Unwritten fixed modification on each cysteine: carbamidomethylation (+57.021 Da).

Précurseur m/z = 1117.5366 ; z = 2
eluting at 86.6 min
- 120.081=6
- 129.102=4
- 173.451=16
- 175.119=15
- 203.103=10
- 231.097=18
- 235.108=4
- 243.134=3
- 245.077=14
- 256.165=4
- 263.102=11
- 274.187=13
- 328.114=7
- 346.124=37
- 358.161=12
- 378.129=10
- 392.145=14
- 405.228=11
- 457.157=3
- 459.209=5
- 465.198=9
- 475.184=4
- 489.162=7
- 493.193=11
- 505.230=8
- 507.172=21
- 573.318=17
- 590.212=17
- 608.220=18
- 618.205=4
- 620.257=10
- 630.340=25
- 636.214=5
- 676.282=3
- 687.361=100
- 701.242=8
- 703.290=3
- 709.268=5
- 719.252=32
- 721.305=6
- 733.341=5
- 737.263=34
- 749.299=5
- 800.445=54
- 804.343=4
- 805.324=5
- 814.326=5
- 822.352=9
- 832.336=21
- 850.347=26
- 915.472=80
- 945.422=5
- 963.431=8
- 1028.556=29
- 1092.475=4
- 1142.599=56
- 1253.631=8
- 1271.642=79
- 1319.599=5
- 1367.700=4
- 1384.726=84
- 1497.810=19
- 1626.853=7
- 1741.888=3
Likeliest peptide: TEDFDEIIENIDIGGPAMVR, 99%
Modified residues: none
Calculated monoisotopic mass: 2233.0573 Da
Precursor mass error: +0.6 ppm
Intensity explained: 91%
Backbone bonds with an ion: 17 of 19
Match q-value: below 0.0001
Peak annotations: 120.08 is immonium F, 175.12 is y1, 203.10 is a2, 231.10 is b2, 235.11 is internal DF-CO, 243.13 is internal EI, 245.08 is internal ED, 263.10 is internal DF, 274.19 is y2, 328.11 is b3-H2O, 346.12 is b3, 358.16 is internal DEI, 378.13 is internal DFD, 392.15 is internal EDF, 405.23 is y3, 465.20 is a4, 475.18 is b4-H2O, 493.19 is b4, 505.23 is internal FDEI, 507.17 is internal EDFD, 573.32 is y5, 590.21 is b5-H2O, 608.22 is b5, 630.34 is y6, 687.36 is y7, 709.27 is a6, 719.25 is b6-H2O, 737.26 is b6, 800.45 is y8, 822.35 is a7, 832.34 is b7-H2O, 850.35 is b7, 915.47 is y9, 945.42 is b8-H2O, 963.43 is b8, 1028.56 is y10, 1092.48 is b9, 1142.60 is y11, 1253.63 is y12-H2O, 1271.64 is y12, 1319.60 is b11, 1367.70 is y13-NH3, 1384.73 is y13, 1497.81 is y14, 1626.85 is y15, 1741.89 is y16

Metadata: Species in the dataset: Sulfurospirillum multivorans and Sulfurospirillum cavolei NBRC 109482. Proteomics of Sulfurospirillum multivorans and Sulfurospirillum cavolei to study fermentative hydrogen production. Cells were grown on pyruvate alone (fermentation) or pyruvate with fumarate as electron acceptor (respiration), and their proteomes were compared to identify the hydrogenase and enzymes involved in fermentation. Sample conditions: material: cells; extract: crude extract, short SDS gel cleanup. Proteins were subjected to digestion with trypsin. Instrument = Orbitrap Fusion; fragmentation = HCD.